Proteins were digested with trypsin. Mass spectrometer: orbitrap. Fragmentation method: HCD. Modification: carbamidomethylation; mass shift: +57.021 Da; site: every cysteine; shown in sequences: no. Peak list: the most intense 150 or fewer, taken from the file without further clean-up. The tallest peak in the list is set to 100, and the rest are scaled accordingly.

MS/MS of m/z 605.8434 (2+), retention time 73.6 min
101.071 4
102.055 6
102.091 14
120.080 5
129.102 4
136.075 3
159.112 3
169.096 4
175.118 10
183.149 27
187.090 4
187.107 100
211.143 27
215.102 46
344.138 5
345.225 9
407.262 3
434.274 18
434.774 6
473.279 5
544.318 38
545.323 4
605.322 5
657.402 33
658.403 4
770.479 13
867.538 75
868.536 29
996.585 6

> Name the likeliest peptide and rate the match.
DVEPLLAQGIR
Match probability: 99%

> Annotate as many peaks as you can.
{"187.107": "a2", "867.538": "y8", "215.102": "b2", "544.318": "y5", "657.402": "y6", "868.536": "y8 M+1", "211.143": "int. PL", "183.149": "int. PL-CO", "434.274": "y8++", "770.479": "y7", "175.118": "y1", "345.225": "y3", "434.774": "y8++ M+1", "102.055": "immonium E", "996.585": "y9", "473.279": "y4", "658.403": "y6 M+1", "545.323": "y5 M+1", "101.071": "immonium Q"}